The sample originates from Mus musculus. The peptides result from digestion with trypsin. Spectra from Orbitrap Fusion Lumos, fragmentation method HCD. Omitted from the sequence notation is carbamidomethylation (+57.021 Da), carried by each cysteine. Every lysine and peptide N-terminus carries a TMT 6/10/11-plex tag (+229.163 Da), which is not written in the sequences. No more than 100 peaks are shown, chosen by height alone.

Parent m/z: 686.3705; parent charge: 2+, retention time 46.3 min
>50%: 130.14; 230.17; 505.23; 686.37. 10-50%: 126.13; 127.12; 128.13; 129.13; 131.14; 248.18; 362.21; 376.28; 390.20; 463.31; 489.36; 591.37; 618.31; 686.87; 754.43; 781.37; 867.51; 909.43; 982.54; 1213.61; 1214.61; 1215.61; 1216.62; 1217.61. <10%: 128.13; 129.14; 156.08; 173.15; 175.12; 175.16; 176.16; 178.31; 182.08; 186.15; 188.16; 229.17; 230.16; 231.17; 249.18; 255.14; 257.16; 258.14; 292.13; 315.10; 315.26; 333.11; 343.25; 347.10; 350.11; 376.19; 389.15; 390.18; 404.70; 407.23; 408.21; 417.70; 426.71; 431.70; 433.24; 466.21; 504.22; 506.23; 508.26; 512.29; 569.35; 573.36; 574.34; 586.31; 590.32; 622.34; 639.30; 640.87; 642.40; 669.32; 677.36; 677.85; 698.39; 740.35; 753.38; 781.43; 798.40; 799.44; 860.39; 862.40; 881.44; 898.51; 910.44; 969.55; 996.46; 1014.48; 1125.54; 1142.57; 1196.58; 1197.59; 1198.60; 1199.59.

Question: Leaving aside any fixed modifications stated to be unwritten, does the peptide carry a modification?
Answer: No modifications to list.

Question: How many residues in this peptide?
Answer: 7 residues.

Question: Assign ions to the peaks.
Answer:
y1 376.28
y2 463.31
y3 591.37
y4 754.43
y5 867.51
y6 982.54
b1 390.20
b2 505.23
b3 618.31
b4 781.37
b5 909.43
b6 996.46
y3-H2O 573.36
y3-NH3 574.34
a1 362.21
a3 590.32
a4 753.38
a5 881.44
parent-H2O++ 677.36
parent-NH3++ 677.85
parent++ 686.37
internal YQ 292.13
tag ion 230.17
tag reporter 126.13
tag reporter 127.12
tag reporter 128.13
tag reporter 128.13
tag reporter 129.13
tag reporter 129.14
tag reporter 130.14
tag reporter 131.14
tag ion M+1 231.17
b2 M+1 506.23
parent++ M+1 686.87
b5 M+1 910.44

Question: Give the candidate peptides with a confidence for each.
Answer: CDIYQSK
Confidence in the match: 0.99

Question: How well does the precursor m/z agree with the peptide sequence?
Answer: Referenced to the computed m/z of 686.3708, the error is -0.4 ppm.

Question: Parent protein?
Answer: Angiotensin-converting enzyme (Ace, P09470), residues 1160 to 1166.

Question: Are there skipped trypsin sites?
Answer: No site was missed.

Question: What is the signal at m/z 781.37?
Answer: The identity of the m/z 781.37 peak is b4: the first 4 residues (CDIY), charge 1+.